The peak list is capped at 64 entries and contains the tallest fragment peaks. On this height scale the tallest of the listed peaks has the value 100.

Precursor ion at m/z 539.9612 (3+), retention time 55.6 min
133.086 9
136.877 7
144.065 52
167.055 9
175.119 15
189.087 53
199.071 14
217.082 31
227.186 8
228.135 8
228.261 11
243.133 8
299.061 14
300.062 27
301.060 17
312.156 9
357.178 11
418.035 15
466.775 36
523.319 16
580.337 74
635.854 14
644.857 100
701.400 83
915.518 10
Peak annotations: 175.119 -> y_1 +R, 466.775 -> y_8 2+, 523.319 -> y_9 2+ +L, 580.337 -> y_10 2+ +N, 644.857 -> y_11 2+ +E, 701.400 -> y_12 2+ +L, 217.082 -> b_2 +DT, 915.518 -> y_8-NH3, 635.854 -> y_11-H2O 2+, 199.071 -> b_2-H2O, 312.156 -> b_3-H2O, 189.087 -> a_2, 228.135 -> internal NL, 243.133 -> internal LE, 357.178 -> internal LEN
Hits:
  DTLENLGFAVLNRR, probability 90%
Calculated mass: 1616.8635 Da
Backbone bonds with an ion: 6 of 13
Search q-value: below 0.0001
Neutral mass: 1616.862 Da
Order not fixed by the main ion series: D1-T2, G7-R13

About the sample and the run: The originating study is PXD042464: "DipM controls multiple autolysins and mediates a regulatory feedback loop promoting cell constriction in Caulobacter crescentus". The analysed material came from Caulobacter vibrioides. The study maps protein interaction partners of the cell-division regulator DipM and its autolysin targets in Caulobacter crescentus by crosslinking co-immunoprecipitation and mass spectrometry. These runs belong to the SdpA-FLAG bait experiment, in which the FLAG-tagged lytic transglycosylase SdpA is compared with an untagged SdpA control strain. Sample details: strain: NA1000 derivative; material: cells; extract: anti-FLAG co-immunoprecipitation after formaldehyde crosslinking. Proteolytic enzyme: trypsin. Instrument used: Q Exactive Plus. Fragmentation used: HCD.